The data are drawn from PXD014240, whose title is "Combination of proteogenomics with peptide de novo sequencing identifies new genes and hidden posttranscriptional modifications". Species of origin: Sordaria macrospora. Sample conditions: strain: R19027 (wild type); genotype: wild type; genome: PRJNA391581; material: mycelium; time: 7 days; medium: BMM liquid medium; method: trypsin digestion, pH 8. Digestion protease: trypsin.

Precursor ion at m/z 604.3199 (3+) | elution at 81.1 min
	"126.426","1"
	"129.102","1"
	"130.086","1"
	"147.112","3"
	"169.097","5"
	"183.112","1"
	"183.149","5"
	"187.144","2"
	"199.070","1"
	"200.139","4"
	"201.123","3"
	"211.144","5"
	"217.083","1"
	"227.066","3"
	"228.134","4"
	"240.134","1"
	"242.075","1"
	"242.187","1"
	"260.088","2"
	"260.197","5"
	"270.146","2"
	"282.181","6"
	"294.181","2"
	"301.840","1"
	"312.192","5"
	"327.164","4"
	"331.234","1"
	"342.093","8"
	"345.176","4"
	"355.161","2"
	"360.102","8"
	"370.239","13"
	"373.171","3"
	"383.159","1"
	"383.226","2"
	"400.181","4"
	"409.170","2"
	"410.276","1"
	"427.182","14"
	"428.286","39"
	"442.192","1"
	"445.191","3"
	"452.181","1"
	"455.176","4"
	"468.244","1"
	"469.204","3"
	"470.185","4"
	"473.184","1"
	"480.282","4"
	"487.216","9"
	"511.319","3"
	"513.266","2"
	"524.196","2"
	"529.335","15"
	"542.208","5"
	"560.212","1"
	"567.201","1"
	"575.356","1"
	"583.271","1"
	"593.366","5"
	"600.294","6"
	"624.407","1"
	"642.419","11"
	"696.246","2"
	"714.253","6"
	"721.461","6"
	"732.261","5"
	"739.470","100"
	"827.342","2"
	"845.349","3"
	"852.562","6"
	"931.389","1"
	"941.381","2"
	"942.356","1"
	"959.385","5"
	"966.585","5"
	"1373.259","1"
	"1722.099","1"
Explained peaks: 147.112: y1; 260.197: y2; 331.234: y3; 428.286: y4; 529.335: y5; 642.419: y6; 739.470: y7; 370.239: y7 2+; 852.562: y8; 966.585: y9; 360.102: b3; 473.184: b4; 560.212: b5; 732.261: b7; 845.349: b8; 959.385: b9; 129.102: y1-H2O; 130.086: y1-NH3; 242.187: y2-H2O; 410.276: y4-H2O; 511.319: y5-H2O; 624.407: y6-H2O; 721.461: y7-H2O; 227.066: b2-H2O; 342.093: b3-H2O; 455.176: b4-H2O; 542.208: b5-H2O; 714.253: b7-H2O; 827.342: b8-H2O; 941.381: b9-H2O; 942.356: b9-NH3; 217.083: a2; 445.191: a4; 169.097: int PA; 183.112: int IS-H2O; 183.149: int LP-CO; 200.139: int LN-CO; 201.123: int IS; 211.144: int LP; 228.134: int LN; 242.075: int SN(deam)G-H2O; 260.088: int SN(deam)G; 270.146: int TPA; 282.181: int PAL; 294.181: int PLT-H2O; 312.192: int PLT; 373.171: int ISN(deam)G; 383.226: int LTPA; 400.181: int N(deam)GLN; 480.282: int PLTPA; 593.366: int PLTPAL
Top hit: EDDISN(deam)GLNLPLTPALK 0.95
PTMs: deamidation on N6 | Formula: C79H131N19O29 | Calculated monoisotopic mass: 1809.9360 Da | Mass error: +1.0 ppm | Share of listed intensity explained: 82% | Residues whose order the peaks leave open: E1-D3, N6-G7